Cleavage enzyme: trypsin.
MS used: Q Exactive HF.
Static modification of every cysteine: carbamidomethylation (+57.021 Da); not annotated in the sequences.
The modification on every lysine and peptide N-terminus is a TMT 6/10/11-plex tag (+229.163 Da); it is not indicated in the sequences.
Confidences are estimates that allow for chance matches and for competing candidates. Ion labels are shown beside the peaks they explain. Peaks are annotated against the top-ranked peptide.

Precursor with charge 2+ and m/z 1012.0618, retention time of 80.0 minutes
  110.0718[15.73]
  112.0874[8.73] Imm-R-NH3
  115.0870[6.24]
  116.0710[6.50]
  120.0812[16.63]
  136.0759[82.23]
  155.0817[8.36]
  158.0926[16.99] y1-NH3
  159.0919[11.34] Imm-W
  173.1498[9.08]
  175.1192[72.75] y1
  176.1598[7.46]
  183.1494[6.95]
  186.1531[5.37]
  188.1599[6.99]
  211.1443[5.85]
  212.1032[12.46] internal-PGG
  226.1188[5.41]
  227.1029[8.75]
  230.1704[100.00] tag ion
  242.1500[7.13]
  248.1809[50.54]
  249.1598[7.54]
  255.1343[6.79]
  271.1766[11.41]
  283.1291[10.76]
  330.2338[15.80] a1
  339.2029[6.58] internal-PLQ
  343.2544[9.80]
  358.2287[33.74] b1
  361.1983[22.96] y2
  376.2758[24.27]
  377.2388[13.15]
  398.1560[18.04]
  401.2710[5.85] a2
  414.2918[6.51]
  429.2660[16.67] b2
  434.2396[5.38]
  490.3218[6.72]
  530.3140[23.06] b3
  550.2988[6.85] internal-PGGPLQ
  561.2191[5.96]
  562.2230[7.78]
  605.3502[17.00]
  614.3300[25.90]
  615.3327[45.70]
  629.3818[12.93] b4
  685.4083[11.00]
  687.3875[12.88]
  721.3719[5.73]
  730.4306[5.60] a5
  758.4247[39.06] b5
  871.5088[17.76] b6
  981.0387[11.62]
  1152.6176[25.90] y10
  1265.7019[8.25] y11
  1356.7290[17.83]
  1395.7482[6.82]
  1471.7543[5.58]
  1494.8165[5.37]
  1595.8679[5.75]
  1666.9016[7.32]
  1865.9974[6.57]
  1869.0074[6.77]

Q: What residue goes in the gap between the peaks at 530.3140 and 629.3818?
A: The spacing comes out at 99.0678. That corresponds to valine (V), residue mass 99.0684.

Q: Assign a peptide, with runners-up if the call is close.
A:
#1 QATVELPGGPLQIEWR	secure

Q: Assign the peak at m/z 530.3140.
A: mz=530.3140; ion=b3; description=the first 3 residues (QAT), charge 1+

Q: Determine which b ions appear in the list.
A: b1, b2, b3, b4, b5 and b6.

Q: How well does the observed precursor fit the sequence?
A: The computed m/z is 1012.0623; the error is therefore -0.5 ppm.